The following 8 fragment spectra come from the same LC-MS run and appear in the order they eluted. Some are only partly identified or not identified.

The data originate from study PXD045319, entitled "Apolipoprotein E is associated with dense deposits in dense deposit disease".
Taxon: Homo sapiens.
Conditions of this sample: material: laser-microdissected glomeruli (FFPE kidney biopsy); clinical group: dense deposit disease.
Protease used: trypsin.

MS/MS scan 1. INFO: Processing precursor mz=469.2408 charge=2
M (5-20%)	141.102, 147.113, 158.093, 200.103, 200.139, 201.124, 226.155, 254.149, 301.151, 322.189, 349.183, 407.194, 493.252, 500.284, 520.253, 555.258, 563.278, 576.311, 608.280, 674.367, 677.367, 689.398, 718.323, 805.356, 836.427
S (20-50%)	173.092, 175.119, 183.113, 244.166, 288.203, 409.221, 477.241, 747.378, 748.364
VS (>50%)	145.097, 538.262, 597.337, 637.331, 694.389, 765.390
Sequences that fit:
1. TAQVESFR | 0.99
Precursor error: +0.6 ppm | Protein match: Tenascin (TNC, P24821)
Interpreted peaks:
- a2, 145.097
- y1-NH3, 158.093
- b2, 173.092
- y1, 175.119
- AQ internal, 200.103
- b3, 301.151
- y2, 322.189
- y3, 409.221
- y4-H2O, 520.253
- y4, 538.262
- y5, 637.331
- y6-H2O, 747.378
- y6-NH3, 748.364
- y6, 765.390
- y7, 836.427

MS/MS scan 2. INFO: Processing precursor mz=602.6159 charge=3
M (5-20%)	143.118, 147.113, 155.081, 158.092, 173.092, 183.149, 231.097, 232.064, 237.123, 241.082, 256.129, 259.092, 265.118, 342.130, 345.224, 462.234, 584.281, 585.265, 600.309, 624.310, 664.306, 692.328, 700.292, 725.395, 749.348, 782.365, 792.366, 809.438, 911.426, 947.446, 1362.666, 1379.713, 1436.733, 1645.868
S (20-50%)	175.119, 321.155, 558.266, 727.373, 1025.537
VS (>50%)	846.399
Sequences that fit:
1. EAQDVK(+14.02)DVDQNLM(+15.99)DR | 0.30
Interpreted peaks:
- y1-NH3, 158.092
- a2, 173.092
- y1, 175.119
- y5-CH4SO, 600.309
- y5, 664.306
- b7-H2O, 782.365
- y6, 792.366
- y11, 1362.666

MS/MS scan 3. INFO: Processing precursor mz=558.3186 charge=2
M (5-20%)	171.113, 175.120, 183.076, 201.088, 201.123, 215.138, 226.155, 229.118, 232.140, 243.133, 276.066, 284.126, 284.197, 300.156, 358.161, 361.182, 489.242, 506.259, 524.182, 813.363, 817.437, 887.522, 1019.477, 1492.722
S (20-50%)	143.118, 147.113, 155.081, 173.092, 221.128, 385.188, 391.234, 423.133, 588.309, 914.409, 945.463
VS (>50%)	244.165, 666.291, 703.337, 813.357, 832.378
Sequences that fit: unknown

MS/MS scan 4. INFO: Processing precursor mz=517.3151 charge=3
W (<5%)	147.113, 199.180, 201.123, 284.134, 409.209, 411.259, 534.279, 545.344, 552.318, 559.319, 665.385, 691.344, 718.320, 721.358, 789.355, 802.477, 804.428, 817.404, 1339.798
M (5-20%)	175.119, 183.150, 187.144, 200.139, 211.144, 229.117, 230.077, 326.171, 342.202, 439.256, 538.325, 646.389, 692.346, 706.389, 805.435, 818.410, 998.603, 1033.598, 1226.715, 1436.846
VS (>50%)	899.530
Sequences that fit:
1. IPLDLVPK(+27.99)TEIKR | 0.90
Precursor error: -0.3 ppm | Protein match: Complement C5 (C5, P01031)
Interpreted peaks:
- y1, 175.119
- a2, 183.150
- y3-NH3^2, 200.139
- LD-CO internal, 201.123
- b2, 211.144
- LD internal, 229.117
- PLD internal, 326.171
- LDL internal, 342.202
- a4, 411.259
- b4, 439.256
- PLDLV internal, 538.325
- y4, 545.344
- y5, 646.389
- y6, 802.477
- y7, 899.530
- y8, 998.603
- y10, 1226.715
- y11, 1339.798
- y12, 1436.846

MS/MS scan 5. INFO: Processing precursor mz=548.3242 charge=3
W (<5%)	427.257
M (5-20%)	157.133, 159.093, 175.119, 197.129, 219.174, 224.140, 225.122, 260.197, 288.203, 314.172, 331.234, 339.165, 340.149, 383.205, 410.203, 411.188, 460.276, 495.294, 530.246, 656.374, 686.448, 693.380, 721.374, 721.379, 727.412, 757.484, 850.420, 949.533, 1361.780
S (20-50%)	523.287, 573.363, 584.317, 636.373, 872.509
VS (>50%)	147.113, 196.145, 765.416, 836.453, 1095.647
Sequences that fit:
1. NIPIPTLKAYAEALK selected as M+1 | 0.75
Interpreted peaks:
- y1, 147.113
- y2, 260.197
- EAL internal, 314.172
- y3, 331.234
- y4, 460.276
- b6, 636.373
- b12^2, 656.374
- y7, 765.416

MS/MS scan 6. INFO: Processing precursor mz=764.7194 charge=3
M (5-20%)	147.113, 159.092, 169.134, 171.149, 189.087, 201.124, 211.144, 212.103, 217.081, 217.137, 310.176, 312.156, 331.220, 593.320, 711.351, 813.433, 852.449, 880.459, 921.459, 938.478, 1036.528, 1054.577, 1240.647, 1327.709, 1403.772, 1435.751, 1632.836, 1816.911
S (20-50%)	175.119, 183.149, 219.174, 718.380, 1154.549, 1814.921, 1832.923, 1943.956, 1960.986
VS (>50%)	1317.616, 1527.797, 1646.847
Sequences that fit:
1. LMQC(+57.02)LPNPEDVK(+14.02)MALEVYK | 0.25
Interpreted peaks:
- y1, 147.113
- a2, 217.137
- y2, 310.176
- b12-H2O^2, 711.351
- y12^2, 718.380
- y12, 1435.751
- y14, 1646.847

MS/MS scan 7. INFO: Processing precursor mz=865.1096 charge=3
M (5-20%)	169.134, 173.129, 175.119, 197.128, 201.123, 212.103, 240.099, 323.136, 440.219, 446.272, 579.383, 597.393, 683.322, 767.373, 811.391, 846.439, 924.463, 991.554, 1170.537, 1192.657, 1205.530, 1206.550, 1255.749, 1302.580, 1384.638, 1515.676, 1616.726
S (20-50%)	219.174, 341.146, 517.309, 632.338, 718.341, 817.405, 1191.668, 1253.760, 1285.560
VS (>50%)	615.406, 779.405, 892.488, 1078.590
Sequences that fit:
1. VFDQDLVTGDDPVLSVLFDAGTLR selected as M+1 | 0.99
Protein match: Cytosolic phospholipase A2 beta (PLA2G4B, P0C869)
Interpreted peaks:
- PV-CO internal, 169.134
- VT-CO internal, 173.129
- y1, 175.119
- PV internal, 197.128
- VT internal, 201.123
- y4, 446.272
- y5, 517.309
- y6, 632.338
- b6, 718.341
- y7, 779.405
- b7, 817.405
- y8, 892.488
- y9, 991.554
- y10, 1078.590
- y11, 1191.668
- b11, 1205.530
- b12-NH3, 1285.560
- b12, 1302.580
- b13-NH3, 1384.638

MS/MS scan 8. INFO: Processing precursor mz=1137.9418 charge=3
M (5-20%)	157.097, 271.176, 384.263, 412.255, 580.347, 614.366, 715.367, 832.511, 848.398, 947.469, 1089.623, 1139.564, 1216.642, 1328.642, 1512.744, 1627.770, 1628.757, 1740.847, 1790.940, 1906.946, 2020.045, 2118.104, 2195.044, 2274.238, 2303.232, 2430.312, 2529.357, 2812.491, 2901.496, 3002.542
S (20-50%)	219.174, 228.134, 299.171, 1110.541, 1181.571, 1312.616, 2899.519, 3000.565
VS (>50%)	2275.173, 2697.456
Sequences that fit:
1. GVAALTSDPAVQAIVLDTASDVLDK(+14.02)ASSLIEEAK | 0.25
Interpreted peaks:
- b2, 157.097
- b3, 228.134
- a4, 271.176
- b4, 299.171
- a5, 384.263
- b5, 412.255
- PAVQAI internal, 580.347
- b8, 715.367
- y10, 1089.623
- y17, 1790.940
- y20, 2118.104
- y23, 2430.312
- y24, 2529.357
- y26, 2697.456
- y27, 2812.491
- y28, 2899.519
- y29, 3000.565